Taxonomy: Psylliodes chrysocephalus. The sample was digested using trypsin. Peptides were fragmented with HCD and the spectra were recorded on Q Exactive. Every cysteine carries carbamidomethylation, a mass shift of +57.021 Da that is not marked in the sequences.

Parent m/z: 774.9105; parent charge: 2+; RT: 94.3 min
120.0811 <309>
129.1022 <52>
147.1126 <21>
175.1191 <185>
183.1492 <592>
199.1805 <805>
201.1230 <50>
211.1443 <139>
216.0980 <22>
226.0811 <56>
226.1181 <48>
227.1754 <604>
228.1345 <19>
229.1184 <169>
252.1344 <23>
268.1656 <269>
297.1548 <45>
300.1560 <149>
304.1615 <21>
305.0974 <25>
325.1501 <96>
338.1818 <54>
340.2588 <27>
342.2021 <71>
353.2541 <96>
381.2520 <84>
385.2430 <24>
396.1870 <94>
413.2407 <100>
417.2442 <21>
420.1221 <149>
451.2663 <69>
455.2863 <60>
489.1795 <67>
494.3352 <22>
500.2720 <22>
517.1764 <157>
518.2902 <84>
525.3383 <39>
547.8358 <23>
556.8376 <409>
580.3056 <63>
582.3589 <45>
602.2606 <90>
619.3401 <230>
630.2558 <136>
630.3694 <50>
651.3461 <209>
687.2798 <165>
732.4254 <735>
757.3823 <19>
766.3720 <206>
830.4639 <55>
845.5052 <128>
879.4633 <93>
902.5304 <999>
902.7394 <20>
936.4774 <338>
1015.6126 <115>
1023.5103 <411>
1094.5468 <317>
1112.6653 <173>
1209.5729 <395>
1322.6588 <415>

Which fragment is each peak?
175.1191 y1 +R, 338.1818 y2 +Y, 451.2663 y3 +L, 580.3056 y4 +E, 651.3461 y5 +A, 766.3720 y6 +D, 879.4633 y7 +L, 936.4774 y8 +G, 1023.5103 y9 +S, 1094.5468 y10 +A, 1209.5729 y11 +D, 1322.6588 y12 +L, 227.1754 b2 +LI, 340.2588 b3 +L, 455.2863 b4 +D, 199.1805 a2, 216.0980 int(ASG), 300.1560 int(LDA), 342.2021 int(ILD), 413.2407 int(ILDA)

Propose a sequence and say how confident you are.
LILDASGLDAELYR (probable, 90%)

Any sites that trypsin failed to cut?
Missed sites: 0.

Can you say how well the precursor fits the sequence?
Against the calculated m/z of 774.9170, the error is -8.4 ppm.

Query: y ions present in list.
y1, y2, y3, y4, y5, y6, y7, y8, y9, y10, y11 and y12.